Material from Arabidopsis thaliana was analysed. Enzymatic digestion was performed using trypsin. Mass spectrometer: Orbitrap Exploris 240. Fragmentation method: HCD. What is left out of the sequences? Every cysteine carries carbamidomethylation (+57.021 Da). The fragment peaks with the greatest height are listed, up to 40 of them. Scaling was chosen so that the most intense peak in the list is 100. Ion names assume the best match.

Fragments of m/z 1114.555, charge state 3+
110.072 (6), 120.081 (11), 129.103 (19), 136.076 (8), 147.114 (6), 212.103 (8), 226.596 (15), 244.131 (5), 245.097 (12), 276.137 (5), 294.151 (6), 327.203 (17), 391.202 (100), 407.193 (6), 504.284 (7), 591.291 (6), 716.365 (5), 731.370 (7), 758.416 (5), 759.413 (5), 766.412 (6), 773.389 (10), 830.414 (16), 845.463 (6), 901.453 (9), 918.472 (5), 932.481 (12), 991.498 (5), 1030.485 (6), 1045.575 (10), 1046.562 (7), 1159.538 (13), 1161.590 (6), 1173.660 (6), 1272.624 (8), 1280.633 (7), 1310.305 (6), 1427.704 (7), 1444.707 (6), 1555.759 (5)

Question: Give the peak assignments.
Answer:
y1 147.11
y2 294.15
y3 391.20
y4 504.28
y6 716.37
y7 773.39
y8 830.41
y9 901.45
y10 1030.49
y11 1159.54
y12 1272.62
y14 1444.71
b2 244.13
b3 407.19
b6 731.37
b11 1280.63
b12 1427.70
b13 1555.76
y1-H2O 129.10
y2-H2O 276.14
y3-CH4SO 327.20
y8-CH4SO 766.41
b18-NH3++ 991.50
int(PN) 212.10
int(PM[+15.9949]) 245.10
immonium F 120.08
immonium Y 136.08

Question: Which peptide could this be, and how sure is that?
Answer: DKYPNISYADLFQLASATAIEEAGGPDIPM[+15.9949]K, secure

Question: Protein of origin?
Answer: L-ascorbate peroxidase T, chloroplastic (APXT, Q42593), residues 160 to 190; number of other genes with the same peptide: 4.

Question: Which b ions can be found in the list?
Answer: b2, b3, b6, b11, b12 and b13.

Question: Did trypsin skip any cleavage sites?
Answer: 1: after K2.